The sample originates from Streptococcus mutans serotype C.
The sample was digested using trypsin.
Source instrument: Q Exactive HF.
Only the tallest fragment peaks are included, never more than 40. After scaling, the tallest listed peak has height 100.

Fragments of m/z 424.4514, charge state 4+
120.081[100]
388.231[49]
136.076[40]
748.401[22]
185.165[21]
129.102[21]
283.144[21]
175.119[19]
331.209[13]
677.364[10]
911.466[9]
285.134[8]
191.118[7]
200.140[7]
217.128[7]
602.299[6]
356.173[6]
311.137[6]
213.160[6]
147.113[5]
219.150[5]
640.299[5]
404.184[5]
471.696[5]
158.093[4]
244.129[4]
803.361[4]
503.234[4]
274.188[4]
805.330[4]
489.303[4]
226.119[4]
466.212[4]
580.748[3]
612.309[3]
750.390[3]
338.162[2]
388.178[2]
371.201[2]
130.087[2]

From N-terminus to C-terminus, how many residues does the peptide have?
A total of 14 residues.

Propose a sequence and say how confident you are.
AFHFHYQNDFGGVR (very high)

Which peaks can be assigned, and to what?
120.08 is immonium F, 136.08 is immonium Y, 158.09 is y1-NH3, 175.12 is y1, 191.12 is a2, 274.19 is y2, 285.13 is int. FH, 331.21 is y3, 338.16 is b3-H2O, 356.17 is b3, 371.20 is y4-NH3, 388.23 is y4, 466.21 is b7^2+, 503.23 is b4, 580.75 is b9^2+, 640.30 is b5, 803.36 is b6

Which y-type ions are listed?
y1, y2, y3 and y4.

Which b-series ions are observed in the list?
b3, b4, b5, b6, b7 and b9.

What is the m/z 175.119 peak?
The peak at m/z 175.119 is assigned to y1, which represents the last residue (R), charge 1+.

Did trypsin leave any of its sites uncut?
None were missed.